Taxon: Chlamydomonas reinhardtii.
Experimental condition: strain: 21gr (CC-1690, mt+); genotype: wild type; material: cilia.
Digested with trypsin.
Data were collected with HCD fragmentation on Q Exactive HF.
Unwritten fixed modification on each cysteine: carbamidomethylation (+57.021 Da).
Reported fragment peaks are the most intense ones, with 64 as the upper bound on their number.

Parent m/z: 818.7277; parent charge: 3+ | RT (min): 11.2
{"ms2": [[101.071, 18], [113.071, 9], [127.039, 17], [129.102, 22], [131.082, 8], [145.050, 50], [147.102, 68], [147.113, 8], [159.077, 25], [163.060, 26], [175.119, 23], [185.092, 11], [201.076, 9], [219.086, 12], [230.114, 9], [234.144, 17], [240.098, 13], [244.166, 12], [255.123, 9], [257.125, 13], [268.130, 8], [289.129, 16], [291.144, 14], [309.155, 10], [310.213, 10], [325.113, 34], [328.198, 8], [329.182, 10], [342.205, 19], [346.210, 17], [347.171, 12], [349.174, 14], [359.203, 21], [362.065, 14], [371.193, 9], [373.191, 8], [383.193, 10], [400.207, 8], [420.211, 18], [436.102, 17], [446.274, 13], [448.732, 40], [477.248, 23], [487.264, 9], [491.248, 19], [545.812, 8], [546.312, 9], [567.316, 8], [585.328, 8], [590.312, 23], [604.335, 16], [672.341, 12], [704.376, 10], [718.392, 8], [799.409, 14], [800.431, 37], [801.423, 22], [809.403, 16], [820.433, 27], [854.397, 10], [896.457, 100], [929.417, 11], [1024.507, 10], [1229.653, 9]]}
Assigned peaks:
mz,ion
101.071,immonium Q
131.082,a2
159.077,b2
175.119,y1
230.114,b3
257.125,int AGQ
309.155,b4-H2O
359.203,y3
400.207,y7++
448.732,y8++
487.264,y4
799.409,y7
896.457,y8
1024.507,y9
Ranked matches:
* SAAPSTSTSAGQQQQQPPSQQPSR [very likely, 90%]
Modified residues: none
Theoretical neutral mass: 2453.1531 Da
Mass error: +3.3 ppm
Explained intensity: 28%
Backbone bonds with an ion: 8 of 23
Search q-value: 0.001
From protein: EF-hand domain-containing protein (CHLRE_05g242200v5, A0A2K3DSF6)
Position in protein: 413-436
Organism: Chlamydomonas reinhardtii
Neutral mass: 2453.161 Da
Stretches of unproven order: S1-A2, P4-Q15, P18-Q20, P22-S23